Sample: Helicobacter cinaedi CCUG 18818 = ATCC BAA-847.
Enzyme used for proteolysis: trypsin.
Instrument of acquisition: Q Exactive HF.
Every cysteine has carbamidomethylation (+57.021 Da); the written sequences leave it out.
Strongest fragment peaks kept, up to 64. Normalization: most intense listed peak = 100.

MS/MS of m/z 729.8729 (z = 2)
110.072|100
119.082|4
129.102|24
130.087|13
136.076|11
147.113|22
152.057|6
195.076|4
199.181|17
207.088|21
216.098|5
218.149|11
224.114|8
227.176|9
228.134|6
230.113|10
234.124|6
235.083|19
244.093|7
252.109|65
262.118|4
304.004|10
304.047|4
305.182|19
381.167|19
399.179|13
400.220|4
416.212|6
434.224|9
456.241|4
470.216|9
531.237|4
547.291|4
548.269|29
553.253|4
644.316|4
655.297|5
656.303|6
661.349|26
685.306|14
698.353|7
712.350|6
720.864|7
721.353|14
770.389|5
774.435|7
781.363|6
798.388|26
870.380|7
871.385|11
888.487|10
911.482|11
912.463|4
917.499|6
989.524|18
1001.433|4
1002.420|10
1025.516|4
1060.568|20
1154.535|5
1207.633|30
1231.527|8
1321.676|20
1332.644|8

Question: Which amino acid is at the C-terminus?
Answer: Lysine (K).

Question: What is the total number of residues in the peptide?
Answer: 13 residues in total.

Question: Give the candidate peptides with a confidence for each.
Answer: HNFATNIINESAK [99%]

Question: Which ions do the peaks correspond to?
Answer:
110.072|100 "imm H"
119.082|4 "none"
129.102|24 "y1-H2O"
130.087|13 "y1-NH3"
136.076|11 "none"
147.113|22 "y1"
152.057|6 "none"
195.076|4 "none"
199.181|17 "internal-II-CO"
207.088|21 "none"
216.098|5 "internal-TN"
218.149|11 "y2"
224.114|8 "a2"
227.176|9 "internal-II"
228.134|6 "internal-NI"
230.113|10 "none"
234.124|6 "internal-NF-CO"
235.083|19 "b2-NH3"
244.093|7 "internal-NE"
252.109|65 "b2"
262.118|4 "internal-NF"
304.004|10 "none"
304.047|4 "none"
305.182|19 "y3"
381.167|19 "b3-H2O"
399.179|13 "b3"
400.220|4 "internal-ATNI"
416.212|6 "y4-H2O"
434.224|9 "y4"
456.241|4 "b8++"
470.216|9 "b4"
531.237|4 "y5-NH3"
547.291|4 "none"
548.269|29 "y5"
553.253|4 "b5-H2O"
644.316|4 "none"
655.297|5 "none"
656.303|6 "none"
661.349|26 "y6"
685.306|14 "b6"
698.353|7 "none"
712.350|6 "none"
720.864|7 "parent-H2O++"
721.353|14 "parent-NH3++"
770.389|5 "none"
774.435|7 "y7"
781.363|6 "b7-NH3"
798.388|26 "b7"
870.380|7 "none"
871.385|11 "none"
888.487|10 "y8"
911.482|11 "b8"
912.463|4 "none"
917.499|6 "none"
989.524|18 "y9"
1001.433|4 "none"
1002.420|10 "none"
1025.516|4 "b9"
1060.568|20 "y10"
1154.535|5 "none"
1207.633|30 "y11"
1231.527|8 "none"
1321.676|20 "y12"
1332.644|8 "none"

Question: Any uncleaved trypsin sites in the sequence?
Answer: Missed sites: 0.

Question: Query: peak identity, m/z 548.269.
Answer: The peak at m/z 548.269 is the ion y5, which here means the last 5 residues (NESAK), charge 1+.

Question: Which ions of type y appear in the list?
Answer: y1, y2, y3, y4, y5, y6, y7, y8, y9, y10, y11 and y12.

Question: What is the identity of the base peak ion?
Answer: m/z 110.072 is imm H: the immonium ion of histidine.